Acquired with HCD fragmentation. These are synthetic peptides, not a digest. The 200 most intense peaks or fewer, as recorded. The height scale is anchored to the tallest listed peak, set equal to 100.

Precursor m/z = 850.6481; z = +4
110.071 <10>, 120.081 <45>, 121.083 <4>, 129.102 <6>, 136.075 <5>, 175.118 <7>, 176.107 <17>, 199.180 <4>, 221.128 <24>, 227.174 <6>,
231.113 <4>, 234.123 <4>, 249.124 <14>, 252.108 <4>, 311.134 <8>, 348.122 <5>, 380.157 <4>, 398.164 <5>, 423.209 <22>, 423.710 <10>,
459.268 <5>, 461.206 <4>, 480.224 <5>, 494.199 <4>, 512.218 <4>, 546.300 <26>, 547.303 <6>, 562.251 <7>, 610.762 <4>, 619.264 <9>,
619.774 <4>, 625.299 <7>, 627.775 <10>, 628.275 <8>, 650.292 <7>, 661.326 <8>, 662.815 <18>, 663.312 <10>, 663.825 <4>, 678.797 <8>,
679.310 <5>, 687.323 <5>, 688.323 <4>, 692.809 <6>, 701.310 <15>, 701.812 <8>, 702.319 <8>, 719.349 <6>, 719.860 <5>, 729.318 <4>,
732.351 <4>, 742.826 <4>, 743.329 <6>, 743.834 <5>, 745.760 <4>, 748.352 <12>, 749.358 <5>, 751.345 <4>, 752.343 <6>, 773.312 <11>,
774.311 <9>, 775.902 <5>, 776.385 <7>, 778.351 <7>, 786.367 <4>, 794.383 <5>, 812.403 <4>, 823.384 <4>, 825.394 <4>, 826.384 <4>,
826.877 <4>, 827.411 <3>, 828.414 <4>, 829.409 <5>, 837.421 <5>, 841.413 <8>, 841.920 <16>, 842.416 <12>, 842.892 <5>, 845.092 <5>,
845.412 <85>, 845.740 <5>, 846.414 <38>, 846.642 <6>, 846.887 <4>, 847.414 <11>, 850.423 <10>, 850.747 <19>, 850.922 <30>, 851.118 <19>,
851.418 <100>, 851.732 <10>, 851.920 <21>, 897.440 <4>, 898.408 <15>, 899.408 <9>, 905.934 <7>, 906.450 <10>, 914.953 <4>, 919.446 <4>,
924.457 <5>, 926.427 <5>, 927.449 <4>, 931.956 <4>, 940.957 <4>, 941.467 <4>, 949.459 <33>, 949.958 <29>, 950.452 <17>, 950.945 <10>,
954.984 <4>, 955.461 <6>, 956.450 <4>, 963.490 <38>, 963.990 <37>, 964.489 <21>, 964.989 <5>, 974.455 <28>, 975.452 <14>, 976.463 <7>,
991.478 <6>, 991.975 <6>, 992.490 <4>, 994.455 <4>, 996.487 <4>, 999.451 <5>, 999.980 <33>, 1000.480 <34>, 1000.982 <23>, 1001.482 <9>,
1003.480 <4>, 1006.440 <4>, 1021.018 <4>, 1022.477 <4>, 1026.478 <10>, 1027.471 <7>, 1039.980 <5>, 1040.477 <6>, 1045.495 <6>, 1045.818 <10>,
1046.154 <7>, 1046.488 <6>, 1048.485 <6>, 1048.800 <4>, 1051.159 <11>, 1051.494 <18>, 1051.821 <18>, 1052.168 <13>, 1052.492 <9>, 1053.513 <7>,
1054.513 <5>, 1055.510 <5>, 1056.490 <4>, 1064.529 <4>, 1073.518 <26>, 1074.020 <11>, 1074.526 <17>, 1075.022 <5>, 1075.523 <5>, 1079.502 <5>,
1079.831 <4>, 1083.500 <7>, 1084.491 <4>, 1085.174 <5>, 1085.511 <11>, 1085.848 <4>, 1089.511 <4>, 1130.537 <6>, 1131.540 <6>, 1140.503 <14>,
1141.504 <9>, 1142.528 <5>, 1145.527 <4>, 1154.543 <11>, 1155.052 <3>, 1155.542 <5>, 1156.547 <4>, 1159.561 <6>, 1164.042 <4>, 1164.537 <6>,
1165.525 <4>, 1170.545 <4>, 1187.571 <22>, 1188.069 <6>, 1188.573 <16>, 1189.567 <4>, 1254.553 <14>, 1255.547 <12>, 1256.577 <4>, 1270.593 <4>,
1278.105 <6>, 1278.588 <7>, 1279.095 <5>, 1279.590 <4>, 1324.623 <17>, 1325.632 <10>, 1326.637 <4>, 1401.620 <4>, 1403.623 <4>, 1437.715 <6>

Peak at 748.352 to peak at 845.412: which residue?
The distance between the peaks is 97.060, which fits the residue mass of proline (P), 97.053.

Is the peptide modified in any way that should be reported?
No, there is none to report.

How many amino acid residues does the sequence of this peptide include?
It contains 30 residues.

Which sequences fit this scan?
* FTSQRYDQGGNFTSEMIIHNVEPSDSGNIR 99%

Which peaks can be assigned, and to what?
175.12 y(1) | 459.27 y(4) | 546.30 y(5) | 661.33 y(6) | 748.35 y(7) | 845.41 y(8) | 423.21 y(8)²⁺ | 974.46 y(9) | 1073.52 y(10) | 1187.57 y(11) | 1324.62 y(12) | 662.82 y(12)²⁺ | 1437.72 y(13) | 719.35 y(13)²⁺ | 775.90 y(14)²⁺ | 841.41 y(15)²⁺ | 905.93 y(16)²⁺ | 949.46 y(17)²⁺ | 999.98 y(18)²⁺ | 1130.54 y(20)²⁺ | 1051.16 y(28)³⁺ | 249.12 b(2) | 898.41 b(7) | 1026.48 b(8) | 1083.50 b(9) | 1140.50 b(10) | 1254.55 b(11) | 627.78 b(11)²⁺ | 1401.62 b(12) | 701.31 b(12)²⁺ | 1164.04 b(20)²⁺ | 1278.11 b(22)²⁺ | 827.41 y(8)-H2O | 956.45 y(9)-H2O | 1055.51 y(10)-H2O | 1056.49 y(10)-NH3 | 1170.55 y(11)-NH3 | 897.44 y(16)-NH3²⁺ | 940.96 y(17)-NH3²⁺ | 991.48 y(18)-NH3²⁺ | 1064.53 y(19)-H2O²⁺ | 231.11 b(2)-H2O | 562.25 b(10)-NH3²⁺ | 619.26 b(11)-NH3²⁺ | 692.81 b(12)-NH3²⁺ | 742.83 b(13)-H2O²⁺ | 743.33 b(13)-NH3²⁺ | 221.13 a(2) | 199.18 II-CO internal | 227.17 II internal | 252.11 HN internal | 348.12 SEM internal | 461.21 SEMI internal | 480.22 HNVE internal | 110.07 imm(H) | 120.08 imm(F) | 136.08 imm(Y) | 121.08 imm(F) isotope | 423.71 y(8)²⁺ isotope | 547.30 y(5) isotope | 628.28 b(11)²⁺ isotope | 663.31 y(12)²⁺ isotope | 701.81 b(12)²⁺ isotope | 702.32 b(12)²⁺ 2nd isotope | 743.83 b(13)-NH3²⁺ isotope | 749.36 y(7) isotope | 841.92 y(15)²⁺ isotope | 842.42 y(15)²⁺ 2nd isotope | 846.41 y(8) isotope | 847.41 y(8) 2nd isotope | 899.41 b(7) isotope | 949.96 y(17)²⁺ isotope | 950.45 y(17)²⁺ 2nd isotope | 975.45 y(9) isotope | 976.46 y(9) 2nd isotope | 991.98 y(18)-NH3²⁺ isotope | 1000.48 y(18)²⁺ isotope | 1000.98 y(18)²⁺ 2nd isotope | 1001.48 y(18)²⁺ 3rd isotope | 1051.49 y(28)³⁺ isotope | 1051.82 y(28)³⁺ 2nd isotope | 1074.53 y(10) isotope | 1075.52 y(10) 2nd isotope | 1141.50 b(10) isotope | 1164.54 b(20)²⁺ isotope | 1188.57 y(11) isotope | 1189.57 y(11) 2nd isotope | 1255.55 b(11) isotope | 1325.63 y(12) isotope | 1326.64 y(12) 2nd isotope

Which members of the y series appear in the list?
y1, y4, y5, y6, y7, y8, y9, y10, y11, y12, y13, y14, y15, y16, y17, y18, y20 and y28.

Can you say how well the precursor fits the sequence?
The calculated m/z equals 850.6469; accordingly, the error equals +1.4 ppm.